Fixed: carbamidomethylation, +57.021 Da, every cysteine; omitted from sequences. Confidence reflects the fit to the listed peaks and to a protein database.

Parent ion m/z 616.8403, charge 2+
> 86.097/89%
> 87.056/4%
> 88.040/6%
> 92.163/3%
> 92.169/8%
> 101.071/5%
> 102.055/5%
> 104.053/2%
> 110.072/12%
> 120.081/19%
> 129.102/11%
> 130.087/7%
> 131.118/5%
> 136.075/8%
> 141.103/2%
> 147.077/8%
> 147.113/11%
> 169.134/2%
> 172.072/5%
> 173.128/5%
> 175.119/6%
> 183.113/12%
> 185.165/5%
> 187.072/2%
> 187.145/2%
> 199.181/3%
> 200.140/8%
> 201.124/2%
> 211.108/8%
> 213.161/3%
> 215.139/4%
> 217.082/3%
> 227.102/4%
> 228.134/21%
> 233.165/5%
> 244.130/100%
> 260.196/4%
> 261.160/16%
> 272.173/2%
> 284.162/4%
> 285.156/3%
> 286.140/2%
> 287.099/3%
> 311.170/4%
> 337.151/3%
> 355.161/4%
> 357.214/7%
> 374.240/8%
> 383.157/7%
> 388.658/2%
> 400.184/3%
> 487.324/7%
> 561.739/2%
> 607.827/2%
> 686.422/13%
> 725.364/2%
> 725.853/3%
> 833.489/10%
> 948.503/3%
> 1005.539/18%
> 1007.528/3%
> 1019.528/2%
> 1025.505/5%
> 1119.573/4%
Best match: LNGDFAQLNLK
Conf.: confident
Modified residues: none
Monoisotopic mass: 1231.6561 Da
Explained intensity: 51%
Cleavages seen: 9 of 10
Order not fixed by the main ion series: A6-Q7
Fragment matches:
  86.10 imm L/I
  87.06 imm N
  88.04 imm D
  101.07 imm Q
  120.08 imm F
  129.10 y1-H2O
  130.09 y1-NH3
  147.11 y1
  172.07 internal NG
  200.14 a2
  211.11 b2-NH3
  228.13 b2
  260.20 y2
  285.16 b3
  287.10 internal NGD
  357.21 y3-NH3
  374.24 y3
  383.16 b4-NH3
  400.18 b4
  487.32 y4
  607.83 parent-H2O^2
  686.42 y6
  833.49 y7
  1005.54 y9
  1119.57 y10

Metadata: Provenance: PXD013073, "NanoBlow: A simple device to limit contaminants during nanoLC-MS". The biological source of the sample is Mus musculus. The sample: material: brain tryptic digest; dose: 100 ng peptide injected. The digest was prepared with trypsin. Instrument and fragmentation method: Q Exactive, HCD.